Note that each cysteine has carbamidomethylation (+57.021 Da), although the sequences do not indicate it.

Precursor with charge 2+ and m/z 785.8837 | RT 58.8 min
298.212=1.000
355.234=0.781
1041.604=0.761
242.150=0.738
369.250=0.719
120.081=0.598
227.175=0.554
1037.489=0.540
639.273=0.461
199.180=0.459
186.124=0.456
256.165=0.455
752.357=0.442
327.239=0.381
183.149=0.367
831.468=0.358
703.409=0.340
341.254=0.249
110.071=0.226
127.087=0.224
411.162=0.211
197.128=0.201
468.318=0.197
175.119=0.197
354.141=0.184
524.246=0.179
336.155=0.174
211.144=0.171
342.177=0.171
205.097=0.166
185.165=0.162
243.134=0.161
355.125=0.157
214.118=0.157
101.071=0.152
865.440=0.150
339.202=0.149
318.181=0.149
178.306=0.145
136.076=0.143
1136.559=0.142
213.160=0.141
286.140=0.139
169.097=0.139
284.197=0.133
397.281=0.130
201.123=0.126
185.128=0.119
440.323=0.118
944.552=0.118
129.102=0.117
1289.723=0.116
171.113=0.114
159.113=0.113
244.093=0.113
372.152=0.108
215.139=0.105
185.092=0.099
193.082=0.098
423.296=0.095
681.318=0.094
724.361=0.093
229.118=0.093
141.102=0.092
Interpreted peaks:
193.082: y2
354.141: b3
411.162: b4
524.246: b5
639.273: b6
752.357: b7
865.440: b8
1037.489: b10
1136.559: b11
724.361: b14-H2O²⁺
110.071: immonium H
Best hit: DTHGIDILGDVIESS
Certainty: 0.99
Monoisotopic mass: 1569.7522 Da
From protein: Tyrosinase copper-binding domain-containing protein (O3P69_015363, A0AAW0T582)
Location: 340-354
Protein's organism: Scylla paramamosain
Termini: one end was not made by the enzyme

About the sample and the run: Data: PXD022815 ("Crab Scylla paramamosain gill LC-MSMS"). Sampled organism(s): Scylla paramamosain. The digest was prepared with trypsin. Which instrument and fragmentation? Orbitrap Fusion Lumos and HCD.